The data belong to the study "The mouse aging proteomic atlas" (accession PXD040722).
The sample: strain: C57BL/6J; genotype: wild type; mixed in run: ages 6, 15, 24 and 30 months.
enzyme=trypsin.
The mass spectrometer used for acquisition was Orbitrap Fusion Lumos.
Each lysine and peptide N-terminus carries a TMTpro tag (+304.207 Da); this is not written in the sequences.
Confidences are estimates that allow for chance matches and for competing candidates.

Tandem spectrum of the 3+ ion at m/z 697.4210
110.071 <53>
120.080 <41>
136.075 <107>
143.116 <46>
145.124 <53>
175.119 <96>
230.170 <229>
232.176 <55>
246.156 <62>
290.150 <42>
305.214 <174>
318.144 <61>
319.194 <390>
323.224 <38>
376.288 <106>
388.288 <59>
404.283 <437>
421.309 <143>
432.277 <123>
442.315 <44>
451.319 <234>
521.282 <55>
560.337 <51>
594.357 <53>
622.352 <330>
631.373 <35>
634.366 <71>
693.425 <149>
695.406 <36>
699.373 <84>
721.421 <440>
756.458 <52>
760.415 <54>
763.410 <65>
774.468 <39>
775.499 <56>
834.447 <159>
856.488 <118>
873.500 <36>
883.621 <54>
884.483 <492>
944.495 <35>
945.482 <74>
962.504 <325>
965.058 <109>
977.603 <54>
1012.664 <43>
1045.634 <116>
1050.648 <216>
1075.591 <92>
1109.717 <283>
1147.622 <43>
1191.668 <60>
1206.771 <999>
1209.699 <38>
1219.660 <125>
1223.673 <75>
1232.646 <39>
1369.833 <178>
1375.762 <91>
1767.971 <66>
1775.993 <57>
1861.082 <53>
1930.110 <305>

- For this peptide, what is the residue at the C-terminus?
  The residue is lysine (K).

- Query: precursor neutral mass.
  From (m/z − 1.00728) × 3 we get 2089.241 Da.

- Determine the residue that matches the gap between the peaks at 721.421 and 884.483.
  Observed 163.062, residue mass 163.063, matched to tyrosine (Y).

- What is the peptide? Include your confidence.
  VW(+31.99)VYPPEKK (high)

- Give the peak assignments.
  {"136.08": "immonium Y", "290.15": "internal-W(+31.99)V-CO", "305.21": "cleaved tag", "318.14": "internal-W(+31.99)V", "376.29": "a1", "404.28": "b1", "442.32": "y2²⁺", "451.32": "y1", "594.36": "a2", "622.35": "b2", "693.43": "a3", "721.42": "b3", "756.46": "internal-PPEK", "856.49": "a4", "883.62": "y2", "884.48": "b4", "1012.66": "y3", "1045.63": "prec²⁺", "1109.72": "y4", "1206.77": "y5", "1369.83": "y6"}